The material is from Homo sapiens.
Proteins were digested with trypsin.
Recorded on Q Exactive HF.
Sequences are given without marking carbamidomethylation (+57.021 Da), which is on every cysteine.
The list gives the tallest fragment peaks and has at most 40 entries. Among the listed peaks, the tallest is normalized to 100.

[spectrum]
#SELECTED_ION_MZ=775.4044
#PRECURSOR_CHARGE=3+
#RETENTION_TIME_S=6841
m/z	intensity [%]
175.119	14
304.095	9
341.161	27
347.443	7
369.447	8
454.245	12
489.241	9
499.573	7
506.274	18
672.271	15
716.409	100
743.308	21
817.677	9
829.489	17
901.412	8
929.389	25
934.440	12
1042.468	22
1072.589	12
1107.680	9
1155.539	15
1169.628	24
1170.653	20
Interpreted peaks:
175.119  y1+
506.274  y4+
716.409  y6+
829.489  y7+
1072.589  y9+
1169.628  y10+
672.271  b7+
743.308  b8+
929.389  b9+
1042.468  b10+
1155.539  b11+
489.241  y4-NH3+
341.161  internal PGW
454.245  internal LPGW
Possible peptides:
1. DGGFSHAAWLLPGWLPLPSFR (0.99)
Modifications: none
Elemental formula: C113H158N28O26
Theoretical neutral mass: 2323.1902 Da
Explained intensity: 79%
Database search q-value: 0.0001